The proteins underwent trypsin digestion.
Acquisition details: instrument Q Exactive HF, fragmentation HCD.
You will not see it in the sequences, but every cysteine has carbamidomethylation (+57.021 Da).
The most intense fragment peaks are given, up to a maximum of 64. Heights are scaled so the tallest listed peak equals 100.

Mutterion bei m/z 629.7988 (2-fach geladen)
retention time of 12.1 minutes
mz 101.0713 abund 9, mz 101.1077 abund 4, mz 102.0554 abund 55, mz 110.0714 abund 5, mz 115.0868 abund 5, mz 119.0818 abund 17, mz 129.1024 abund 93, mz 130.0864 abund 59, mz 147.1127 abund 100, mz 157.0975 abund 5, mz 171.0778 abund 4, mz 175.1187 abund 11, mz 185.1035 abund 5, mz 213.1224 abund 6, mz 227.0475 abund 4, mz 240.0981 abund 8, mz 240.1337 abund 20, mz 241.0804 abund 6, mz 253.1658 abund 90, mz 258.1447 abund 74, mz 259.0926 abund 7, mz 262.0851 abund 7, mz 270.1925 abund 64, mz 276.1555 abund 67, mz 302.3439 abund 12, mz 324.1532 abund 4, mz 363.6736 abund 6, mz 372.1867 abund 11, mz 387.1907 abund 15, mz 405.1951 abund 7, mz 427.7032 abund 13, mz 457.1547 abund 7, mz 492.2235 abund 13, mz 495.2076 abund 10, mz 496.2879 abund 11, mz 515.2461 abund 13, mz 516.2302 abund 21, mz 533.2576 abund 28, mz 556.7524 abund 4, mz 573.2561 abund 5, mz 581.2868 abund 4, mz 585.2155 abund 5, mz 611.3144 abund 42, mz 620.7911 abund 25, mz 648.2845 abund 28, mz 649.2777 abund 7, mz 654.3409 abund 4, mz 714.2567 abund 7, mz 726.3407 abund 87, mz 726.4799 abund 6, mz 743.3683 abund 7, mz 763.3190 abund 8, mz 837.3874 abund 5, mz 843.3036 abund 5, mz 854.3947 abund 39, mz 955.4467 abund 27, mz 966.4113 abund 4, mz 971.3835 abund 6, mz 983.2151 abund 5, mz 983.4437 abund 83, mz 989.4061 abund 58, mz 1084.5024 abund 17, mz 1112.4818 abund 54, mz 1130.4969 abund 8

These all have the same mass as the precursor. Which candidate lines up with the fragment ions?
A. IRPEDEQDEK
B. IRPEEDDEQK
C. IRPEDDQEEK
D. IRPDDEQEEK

Option C. b and y ions matched in the spectrum: 14 for A, 9 for B, 20 for C and 16 for D.

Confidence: 99%
Explained peaks:
Imm-Q	101.0713
Imm-K	101.1077
Imm-E	102.0554
y(1)-H2O	129.1024
y(1)-NH3	130.0864
y(1)	147.1127
internal-EE-H2O	241.0804
b(2)-NH3	253.1658
y(2)-H2O	258.1447
internal-EE	259.0926
b(2)	270.1925
y(2)	276.1555
b(6)++	363.6736
y(3)-H2O	387.1907
y(3)	405.1951
b(7)++	427.7032
internal-PEDD	457.1547
b(8)++	492.2235
y(8)++	495.2076
b(4)	496.2879
y(4)-H2O	515.2461
y(4)-NH3	516.2302
y(4)	533.2576
b(9)++	556.7524
y(9)++	573.2561
internal-PEDDQ	585.2155
b(5)	611.3144
p-H2O++	620.7911
y(5)	648.2845
internal-PEDDQE	714.2567
b(6)	726.3407
y(6)	763.3190
b(7)	854.3947
a(8)	955.4467
b(8)-NH3	966.4113
b(8)	983.4437
y(8)	989.4061
b(9)	1112.4818